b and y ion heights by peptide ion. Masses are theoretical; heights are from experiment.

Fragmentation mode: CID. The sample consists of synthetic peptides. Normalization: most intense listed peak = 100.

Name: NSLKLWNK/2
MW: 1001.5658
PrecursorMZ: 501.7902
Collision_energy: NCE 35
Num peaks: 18
147.113 4 y1
202.082 24 b2
222.134 1 b4 2+
261.156 26 y2
315.166 47 b3
344.711 4 y5 2+
401.253 21 y6 2+
428.737 4 b7 2+
443.261 7 b4
444.769 64 y7 2+
447.235 48 y3
556.345 21 b5
560.319 100 y4
688.414 100 y5
742.425 30 b6
801.498 61 y6
856.468 27 b7
888.530 6 y7

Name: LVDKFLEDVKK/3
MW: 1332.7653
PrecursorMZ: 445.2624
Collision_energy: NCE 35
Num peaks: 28
147.113 2 y1
187.642 2 y3 2+
213.160 10 b2
245.155 2 y4 2+
275.208 1 y2
302.179 1 b5 2+
309.676 1 y5 2+
328.187 1 b3
358.721 1 b6 2+
366.219 1 y6 2+
374.276 4 y3
456.282 1 b4
480.755 1 b8 2+
489.303 6 y4
503.800 9 y8 2+
530.290 1 b9 2+
561.314 100 y9 2+
594.337 3 b10 2+
603.350 22 b5
610.848 44 y10 2+
618.346 5 y5
716.434 2 b6
731.430 2 y6
845.477 1 b7
878.498 3 y7
960.504 1 b8
1006.593 1 y8
1059.572 1 b9

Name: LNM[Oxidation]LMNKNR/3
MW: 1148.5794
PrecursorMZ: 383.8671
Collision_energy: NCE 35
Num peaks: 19
175.119 2 y1
209.132 2 y3 2+
228.134 8 b2
266.154 6 y4 2+
289.162 4 y2
331.674 8 y5 2+
375.170 5 b3
388.216 1 y6 2+
417.257 2 y3
431.220 1 b7 2+
461.733 53 y7 2+
488.241 4 b8 2+
488.254 4 b4
518.755 100 y8 2+
531.300 2 y4
619.294 1 b5
662.340 1 y5
733.337 1 b6
775.424 1 y6

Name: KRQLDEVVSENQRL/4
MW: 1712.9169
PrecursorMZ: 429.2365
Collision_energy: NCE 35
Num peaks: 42
132.102 7 y1
143.105 1 b2 2+
176.120 1 b4 3+
207.135 1 b3 2+
208.634 2 y3 2+
214.462 1 b5 3+
257.477 5 b6 3+
265.656 24 y4 2+
285.203 1 b2
288.203 15 y2
290.500 1 b7 3+
321.190 6 b5 2+
323.522 9 b8 3+
330.177 8 y5 2+
352.533 17 b9 3+
373.693 16 y6 2+
385.711 10 b6 2+
395.547 15 b10 3+
413.262 6 b3
416.262 54 y3
423.227 14 y7 2+
433.561 1 b11 3+
435.246 45 b7 2+
476.248 14 b12 3+
484.780 100 b8 2+
526.346 1 b4
528.281 94 b13 3+
528.296 94 b9 2+
530.305 56 y4
537.283 1 y9 2+
592.817 68 b10 2+
594.796 1 y10 2+
641.373 3 b5
649.839 5 b11 2+
651.338 1 y11 2+
659.347 3 y5
715.368 1 y12 2+
746.379 4 y6
770.416 1 b6
869.484 1 b7
944.516 1 y8
968.552 1 b8

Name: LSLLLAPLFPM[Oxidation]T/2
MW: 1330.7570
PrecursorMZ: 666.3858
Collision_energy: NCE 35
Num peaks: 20
201.123 1 b2
267.101 1 y2
314.207 3 b3
364.154 17 y3
427.292 8 b4
511.222 11 y4
540.376 40 b5
611.413 92 b6
624.306 4 y5
708.465 1 b7
721.359 100 y6
792.396 45 y7
821.549 9 b8
905.480 5 y8
968.618 10 b9
1018.564 1 y9
1065.671 1 b10
1131.648 1 y10
1212.706 1 b11
1218.680 1 y11

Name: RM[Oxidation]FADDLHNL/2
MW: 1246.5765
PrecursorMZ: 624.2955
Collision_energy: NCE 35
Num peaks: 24
246.145 8 y2
304.144 1 b2
306.161 1 y5 2+
319.142 1 b5 2+
376.655 1 b6 2+
383.204 21 y3
399.193 1 y7 2+
433.197 1 b7 2+
451.212 2 b3
496.288 53 y4
501.727 100 b8 2+
522.249 3 b4
546.245 1 y9 2+
558.748 90 b9 2+
611.315 13 y5
637.276 19 b5
726.342 2 y6
752.303 96 b6
797.379 1 y7
865.387 72 b7
944.447 1 y8
1002.446 16 b8
1091.483 1 y9
1116.489 1 b9

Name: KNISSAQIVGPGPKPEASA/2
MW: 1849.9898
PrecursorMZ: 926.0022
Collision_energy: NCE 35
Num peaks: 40
356.229 3 b3
377.167 1 y4
427.224 1 y9 2+
443.261 3 b4
471.274 1 b9 2+
474.219 13 y5
505.269 1 y11 2+
530.293 3 b5
548.311 1 b11 2+
601.330 6 b6
602.314 3 y6
625.349 1 b13 2+
661.359 1 y14 2+
689.396 4 b14 2+
699.367 9 y7
729.389 11 b7
737.922 2 b15 2+
748.391 2 y16 2+
756.389 6 y8
802.444 14 b16 2+
804.933 2 y17 2+
837.962 11 b17 2+
842.473 25 b8
853.441 42 y9
881.478 19 b18 2+
910.463 100 y10
941.541 37 b9
998.563 23 b10
1009.531 48 y11
1095.616 2 b11
1122.615 22 y12
1152.637 7 b12
1249.690 3 b13
1250.674 11 y13
1321.711 14 y14
1377.785 28 b14
1408.743 14 y15
1495.775 18 y16
1608.859 10 y17
1722.902 6 y18

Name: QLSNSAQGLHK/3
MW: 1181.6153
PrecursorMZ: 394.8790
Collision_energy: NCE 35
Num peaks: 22
142.589 1 y2 2+
147.113 4 y1
199.132 1 y3 2+
227.642 4 y4 2+
242.150 6 b2
284.172 5 y2
327.190 10 y6 2+
329.182 1 b3
370.706 18 y7 2+
397.256 1 y3
427.728 32 y8 2+
443.225 1 b4
454.277 24 y4
471.244 100 y9 2+
518.762 8 b10 2+
527.786 6 y10 2+
530.257 2 b5
582.336 34 y5
601.294 1 b6
653.373 2 y6
729.353 1 b7
740.405 1 y7

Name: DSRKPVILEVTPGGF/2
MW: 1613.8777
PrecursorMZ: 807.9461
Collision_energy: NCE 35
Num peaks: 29
280.129 3 y3
359.167 4 b3
377.182 99 y4
455.279 3 b8 2+
478.230 36 y5
487.262 9 b4
519.801 3 b9 2+
569.335 6 b10 2+
577.298 3 y6
584.315 2 b5
619.859 15 b11 2+
668.385 6 b12 2+
683.383 15 b6
696.896 5 b13 2+
706.341 9 y7
725.407 26 b14 2+
750.433 54 y14 2+
796.468 22 b7
819.425 4 y8
909.552 30 b8
932.509 5 y9
1031.577 1 y10
1038.594 23 b9
1128.630 6 y11
1137.663 57 b10
1238.710 100 b11
1256.725 3 y12
1412.826 1 y13
1449.806 1 b14

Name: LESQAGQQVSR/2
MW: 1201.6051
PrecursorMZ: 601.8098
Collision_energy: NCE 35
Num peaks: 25
175.119 3 y1
243.134 24 b2
262.151 30 y2
309.172 1 y5 2+
330.166 7 b3
337.683 1 y6 2+
361.219 15 y3
373.201 2 y7 2+
437.230 5 y8 2+
458.225 8 b4
480.746 95 y9 2+
489.278 29 y4
529.262 26 b5
545.268 8 y10 2+
586.283 6 b6
617.337 13 y5
674.358 100 y6
714.342 9 b7
745.395 72 y7
842.400 8 b8
873.454 18 y8
941.469 23 b9
960.486 57 y9
1028.501 6 b10
1089.528 1 y10

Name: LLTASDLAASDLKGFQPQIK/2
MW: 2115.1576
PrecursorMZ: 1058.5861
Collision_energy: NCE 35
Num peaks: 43
328.223 2 b3
388.255 3 y3
399.260 6 b4
485.308 66 y4
486.292 8 b5
587.335 4 y10 2+
601.319 13 b6
613.367 21 y5
650.361 3 b13 2+
666.370 8 y12 2+
714.403 11 b7
752.406 2 b15 2+
758.430 14 y14 2+
760.435 9 y6
785.440 22 b8
816.436 7 b16 2+
817.457 100 y7
856.477 17 b9
859.460 15 y16 2+
894.978 15 y17 2+
928.991 10 b18 2+
943.509 6 b10
945.502 64 y18 2+
945.552 64 y8
985.533 10 b19 2+
1002.044 15 y19 2+
1171.620 12 b12
1173.663 28 y10
1260.695 61 y11
1299.715 10 b13
1331.732 74 y12
1356.737 18 b14
1402.769 53 y13
1503.805 29 b15
1515.853 34 y14
1630.880 11 y15
1631.864 62 b16
1717.912 4 y16
1728.917 1 b17
1788.949 2 y17
1856.975 3 b18
1889.997 1 y18
1970.059 3 b19

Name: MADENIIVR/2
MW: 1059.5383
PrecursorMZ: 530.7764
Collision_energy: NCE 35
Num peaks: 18
175.119 27 y1
203.085 18 b2
274.187 24 y2
318.112 11 b3
372.224 1 y6 2+
387.271 53 y3
429.738 4 y7 2+
447.154 10 b4
465.256 5 y8 2+
500.355 15 y4
561.197 5 b5
614.398 26 y5
674.281 20 b6
743.441 18 y6
787.365 11 b7
858.468 100 y7
886.434 15 b8
929.505 32 y8